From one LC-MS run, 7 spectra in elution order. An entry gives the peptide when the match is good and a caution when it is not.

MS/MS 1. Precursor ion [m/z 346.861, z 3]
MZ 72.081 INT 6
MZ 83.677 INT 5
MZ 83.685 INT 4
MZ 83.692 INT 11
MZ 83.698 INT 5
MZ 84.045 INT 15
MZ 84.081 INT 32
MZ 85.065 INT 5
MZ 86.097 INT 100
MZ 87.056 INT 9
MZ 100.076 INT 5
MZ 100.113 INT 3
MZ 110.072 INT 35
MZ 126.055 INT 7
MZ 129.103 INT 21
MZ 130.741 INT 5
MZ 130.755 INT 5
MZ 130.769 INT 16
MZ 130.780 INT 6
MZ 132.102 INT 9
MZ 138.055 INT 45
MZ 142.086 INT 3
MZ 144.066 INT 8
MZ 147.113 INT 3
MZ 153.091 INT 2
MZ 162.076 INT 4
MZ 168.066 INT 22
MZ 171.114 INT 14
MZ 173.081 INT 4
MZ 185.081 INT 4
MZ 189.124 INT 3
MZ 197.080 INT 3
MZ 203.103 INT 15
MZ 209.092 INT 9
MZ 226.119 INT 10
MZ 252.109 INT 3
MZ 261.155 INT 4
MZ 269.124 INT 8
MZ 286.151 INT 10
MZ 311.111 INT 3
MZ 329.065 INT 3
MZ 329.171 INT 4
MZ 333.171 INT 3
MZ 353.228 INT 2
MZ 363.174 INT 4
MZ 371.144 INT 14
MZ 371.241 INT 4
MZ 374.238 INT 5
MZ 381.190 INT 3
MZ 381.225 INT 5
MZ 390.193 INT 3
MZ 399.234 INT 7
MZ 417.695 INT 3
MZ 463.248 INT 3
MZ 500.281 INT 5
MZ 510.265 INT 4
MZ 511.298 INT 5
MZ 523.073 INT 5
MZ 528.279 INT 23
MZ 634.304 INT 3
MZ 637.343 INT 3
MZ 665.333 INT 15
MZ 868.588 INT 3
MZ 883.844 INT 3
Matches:
#1 ERIEHNKL (prob. 0.95)
Peak assignments: 84.045: E-H2O immonium, 84.081: K-NH3 immonium, 86.097: L/I immonium, 87.056: N immonium, 110.072: H immonium, 132.102: y1, 269.124: b2-NH3, 286.151: b2, 333.171: b5^2, 371.241: a3, 374.238: y3, 381.190: b6-H2O^2, 381.225: b3-H2O, 390.193: b6^2, 399.234: b3, 500.281: a4, 510.265: b4-H2O, 511.298: y4, 528.279: b4, 637.343: a5, 665.333: b5

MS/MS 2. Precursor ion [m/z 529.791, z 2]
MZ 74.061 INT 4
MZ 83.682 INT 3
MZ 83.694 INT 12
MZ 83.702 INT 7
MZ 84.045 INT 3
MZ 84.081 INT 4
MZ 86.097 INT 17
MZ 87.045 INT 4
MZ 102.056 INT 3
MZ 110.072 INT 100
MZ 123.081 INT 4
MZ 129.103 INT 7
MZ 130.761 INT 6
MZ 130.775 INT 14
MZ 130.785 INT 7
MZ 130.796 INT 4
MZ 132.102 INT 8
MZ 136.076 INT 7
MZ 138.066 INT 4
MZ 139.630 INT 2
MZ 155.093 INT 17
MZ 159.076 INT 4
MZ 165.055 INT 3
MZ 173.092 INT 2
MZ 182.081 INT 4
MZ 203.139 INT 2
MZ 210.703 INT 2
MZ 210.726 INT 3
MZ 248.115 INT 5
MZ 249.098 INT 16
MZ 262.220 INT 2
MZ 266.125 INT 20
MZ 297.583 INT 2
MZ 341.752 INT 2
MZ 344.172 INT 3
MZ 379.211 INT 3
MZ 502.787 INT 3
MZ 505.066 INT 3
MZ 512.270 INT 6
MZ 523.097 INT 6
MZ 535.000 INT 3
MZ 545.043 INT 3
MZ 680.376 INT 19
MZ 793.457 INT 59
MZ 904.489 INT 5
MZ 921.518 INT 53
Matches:
#1 HQLYRASAL (prob. 0.95)
Peak assignments: 84.045: Q-NH3 immonium, 86.097: L/I immonium, 110.072: H immonium, 132.102: y1, 136.076: Y immonium, 159.076: internal-AS, 203.139: y2, 248.115: b2-H2O, 249.098: b2-NH3, 266.125: b2, 379.211: b3, 680.376: y6, 793.457: y7, 904.489: y8-NH3, 921.518: y8

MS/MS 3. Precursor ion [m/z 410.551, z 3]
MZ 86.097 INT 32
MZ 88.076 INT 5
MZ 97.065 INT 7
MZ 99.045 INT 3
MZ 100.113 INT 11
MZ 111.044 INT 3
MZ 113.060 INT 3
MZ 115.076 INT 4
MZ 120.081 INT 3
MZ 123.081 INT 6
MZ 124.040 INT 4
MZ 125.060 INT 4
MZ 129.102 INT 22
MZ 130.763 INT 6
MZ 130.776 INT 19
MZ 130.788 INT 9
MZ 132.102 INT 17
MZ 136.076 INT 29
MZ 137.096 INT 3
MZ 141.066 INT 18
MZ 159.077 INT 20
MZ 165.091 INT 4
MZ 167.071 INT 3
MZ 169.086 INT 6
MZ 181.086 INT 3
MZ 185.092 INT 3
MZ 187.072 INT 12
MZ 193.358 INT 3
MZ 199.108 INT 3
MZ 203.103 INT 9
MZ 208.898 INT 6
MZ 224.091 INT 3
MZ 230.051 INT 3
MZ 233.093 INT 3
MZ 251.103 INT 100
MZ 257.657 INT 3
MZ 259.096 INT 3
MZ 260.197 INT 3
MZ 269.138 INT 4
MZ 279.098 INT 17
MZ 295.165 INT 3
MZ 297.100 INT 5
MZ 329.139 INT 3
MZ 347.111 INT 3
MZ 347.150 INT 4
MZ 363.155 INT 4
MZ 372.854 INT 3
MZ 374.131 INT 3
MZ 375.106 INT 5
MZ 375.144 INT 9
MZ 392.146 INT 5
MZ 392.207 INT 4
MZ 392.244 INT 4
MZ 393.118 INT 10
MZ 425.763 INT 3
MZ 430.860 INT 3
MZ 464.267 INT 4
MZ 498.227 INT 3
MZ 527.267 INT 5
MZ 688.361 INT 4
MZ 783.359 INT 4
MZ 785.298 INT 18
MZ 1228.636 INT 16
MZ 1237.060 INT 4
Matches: no confident match

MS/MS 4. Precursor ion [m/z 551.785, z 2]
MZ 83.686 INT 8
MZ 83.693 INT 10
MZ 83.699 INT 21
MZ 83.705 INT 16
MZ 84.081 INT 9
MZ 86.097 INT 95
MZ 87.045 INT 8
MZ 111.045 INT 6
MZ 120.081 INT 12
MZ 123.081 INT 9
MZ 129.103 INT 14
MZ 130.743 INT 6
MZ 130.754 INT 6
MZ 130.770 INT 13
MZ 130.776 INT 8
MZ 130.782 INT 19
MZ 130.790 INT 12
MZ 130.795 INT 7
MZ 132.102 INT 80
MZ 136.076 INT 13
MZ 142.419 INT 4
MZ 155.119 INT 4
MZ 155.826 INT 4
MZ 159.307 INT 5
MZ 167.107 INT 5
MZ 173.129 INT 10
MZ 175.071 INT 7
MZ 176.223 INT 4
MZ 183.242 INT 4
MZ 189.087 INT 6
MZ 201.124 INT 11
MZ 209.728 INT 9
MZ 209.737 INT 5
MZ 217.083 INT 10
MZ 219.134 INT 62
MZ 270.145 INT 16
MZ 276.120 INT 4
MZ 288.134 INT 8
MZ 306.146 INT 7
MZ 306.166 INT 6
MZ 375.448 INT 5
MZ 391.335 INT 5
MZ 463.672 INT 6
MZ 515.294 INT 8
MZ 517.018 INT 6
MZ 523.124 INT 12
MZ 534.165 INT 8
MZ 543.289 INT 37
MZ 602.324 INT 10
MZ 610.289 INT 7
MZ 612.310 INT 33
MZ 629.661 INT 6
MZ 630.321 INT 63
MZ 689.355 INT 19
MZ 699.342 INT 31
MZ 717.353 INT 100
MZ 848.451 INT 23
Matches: unassigned

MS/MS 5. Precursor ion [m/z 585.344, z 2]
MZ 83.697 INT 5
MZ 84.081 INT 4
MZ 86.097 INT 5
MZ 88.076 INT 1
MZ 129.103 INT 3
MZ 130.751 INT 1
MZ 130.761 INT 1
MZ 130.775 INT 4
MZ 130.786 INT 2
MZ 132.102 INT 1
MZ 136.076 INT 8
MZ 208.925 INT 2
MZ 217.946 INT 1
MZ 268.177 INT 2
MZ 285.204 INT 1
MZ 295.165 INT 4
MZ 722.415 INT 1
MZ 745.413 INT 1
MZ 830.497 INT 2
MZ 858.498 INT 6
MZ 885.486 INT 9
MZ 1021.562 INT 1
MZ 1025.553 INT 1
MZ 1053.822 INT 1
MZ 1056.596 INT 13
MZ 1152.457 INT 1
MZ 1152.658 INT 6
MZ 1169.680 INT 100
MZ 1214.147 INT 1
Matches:
#1 KRYSRALYL (prob. 0.95)
Peak assignments: 84.081: K-NH3 immonium, 86.097: L/I immonium, 132.102: y1, 136.076: Y immonium, 268.177: b2-NH3, 285.204: b2, 295.165: y2, 722.415: y6, 745.413: b6-NH3, 858.498: b7-NH3, 885.486: y7, 1021.562: b8-NH3, 1169.680: p

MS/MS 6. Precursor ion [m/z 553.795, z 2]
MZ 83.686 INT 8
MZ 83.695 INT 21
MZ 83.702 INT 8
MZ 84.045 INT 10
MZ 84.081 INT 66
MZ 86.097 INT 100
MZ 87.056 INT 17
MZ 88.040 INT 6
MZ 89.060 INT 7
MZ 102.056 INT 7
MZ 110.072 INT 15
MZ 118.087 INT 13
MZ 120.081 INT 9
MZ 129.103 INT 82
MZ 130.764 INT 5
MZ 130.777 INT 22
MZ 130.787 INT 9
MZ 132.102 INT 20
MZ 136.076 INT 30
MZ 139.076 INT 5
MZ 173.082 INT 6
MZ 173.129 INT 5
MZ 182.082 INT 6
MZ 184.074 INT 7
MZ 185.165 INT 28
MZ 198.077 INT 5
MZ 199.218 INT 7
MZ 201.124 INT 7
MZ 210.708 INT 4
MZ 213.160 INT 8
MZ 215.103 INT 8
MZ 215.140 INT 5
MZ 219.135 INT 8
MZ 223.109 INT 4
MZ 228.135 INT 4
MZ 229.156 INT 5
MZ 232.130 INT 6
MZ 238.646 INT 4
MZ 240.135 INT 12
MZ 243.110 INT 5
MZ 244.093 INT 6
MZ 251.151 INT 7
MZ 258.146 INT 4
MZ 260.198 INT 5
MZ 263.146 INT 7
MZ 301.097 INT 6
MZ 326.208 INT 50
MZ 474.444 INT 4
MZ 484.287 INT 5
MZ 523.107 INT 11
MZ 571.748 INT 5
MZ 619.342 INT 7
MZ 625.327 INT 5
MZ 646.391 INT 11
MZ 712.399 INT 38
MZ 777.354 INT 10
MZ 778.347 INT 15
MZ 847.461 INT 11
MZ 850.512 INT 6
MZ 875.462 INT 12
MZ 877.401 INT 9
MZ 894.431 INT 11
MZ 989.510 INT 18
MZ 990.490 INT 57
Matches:
#1 VLDRIDYNV (prob. 0.90)
Peak assignments: 86.097: L/I immonium, 87.056: N immonium, 88.040: D immonium, 118.087: y1, 136.076: Y immonium, 185.165: a2, 213.160: b2, 215.103: y2-NH3, 232.130: y2, 484.287: b4, 712.399: b6, 875.462: b7, 877.401: y7-NH3, 894.431: y7, 989.510: b8, 990.490: y8-NH3

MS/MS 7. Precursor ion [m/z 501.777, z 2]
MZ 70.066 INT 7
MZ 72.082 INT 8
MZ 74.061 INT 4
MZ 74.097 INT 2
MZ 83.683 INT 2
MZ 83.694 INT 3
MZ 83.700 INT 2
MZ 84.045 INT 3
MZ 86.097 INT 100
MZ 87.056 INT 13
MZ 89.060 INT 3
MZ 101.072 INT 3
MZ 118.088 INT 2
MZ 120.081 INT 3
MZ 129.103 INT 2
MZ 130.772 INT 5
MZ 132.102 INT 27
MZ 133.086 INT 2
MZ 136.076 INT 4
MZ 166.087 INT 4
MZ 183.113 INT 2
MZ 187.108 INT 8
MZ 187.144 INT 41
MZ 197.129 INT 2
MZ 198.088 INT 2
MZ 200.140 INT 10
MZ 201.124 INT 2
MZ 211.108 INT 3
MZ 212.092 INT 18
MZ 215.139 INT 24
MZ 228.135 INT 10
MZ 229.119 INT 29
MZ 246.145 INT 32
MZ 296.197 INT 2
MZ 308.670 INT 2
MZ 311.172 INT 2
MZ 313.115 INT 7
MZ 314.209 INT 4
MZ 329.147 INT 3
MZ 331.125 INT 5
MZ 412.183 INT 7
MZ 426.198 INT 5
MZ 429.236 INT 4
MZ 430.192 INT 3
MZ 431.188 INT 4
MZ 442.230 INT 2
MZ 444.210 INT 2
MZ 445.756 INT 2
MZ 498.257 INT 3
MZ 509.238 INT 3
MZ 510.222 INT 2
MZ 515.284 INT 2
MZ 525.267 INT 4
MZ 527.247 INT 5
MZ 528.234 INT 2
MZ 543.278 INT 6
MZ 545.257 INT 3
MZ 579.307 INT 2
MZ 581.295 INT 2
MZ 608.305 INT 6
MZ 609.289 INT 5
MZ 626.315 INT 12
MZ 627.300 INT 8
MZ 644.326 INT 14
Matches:
#1 TLVDNTINL (prob. 0.98)
Peak assignments: 72.082: V immonium, 74.061: a1, 86.097: L/I immonium, 87.056: N immonium, 132.102: y1, 187.144: a2, 197.129: b2-H2O, 215.139: b2, 228.135: y2-H2O, 229.119: y2-NH3, 246.145: y2, 296.197: b3-H2O, 313.115: internal-DNT-H2O, 314.209: b3, 329.147: internal-VDN, 331.125: internal-DNT, 429.236: b4, 430.192: internal-VDNT, 442.230: internal-LVDN, 444.210: internal-DNTI, 515.284: a5, 525.267: b5-H2O, 543.278: b5, 626.315: b6-H2O, 627.300: b6-NH3, 644.326: b6

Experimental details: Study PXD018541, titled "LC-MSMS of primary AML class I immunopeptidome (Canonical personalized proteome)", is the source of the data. Species of origin: Homo sapiens. The study sought tumor-specific antigens for an anti-leukemia vaccine by deep profiling of MHC class I-presented peptides from primary acute myeloid leukemia samples of 19 patients. Immunopeptidomes were searched against personalized canonical proteomes derived from each patient's RNA sequencing. One patient sample was expanded as a xenograft tumor in immunodeficient mice. Experimental condition: material: leukemic blasts; clinical group: acute myeloid leukemia; extract: MHC class I peptides. Take into account that no protease digestion was applied to these peptides. The data come from Q Exactive HF.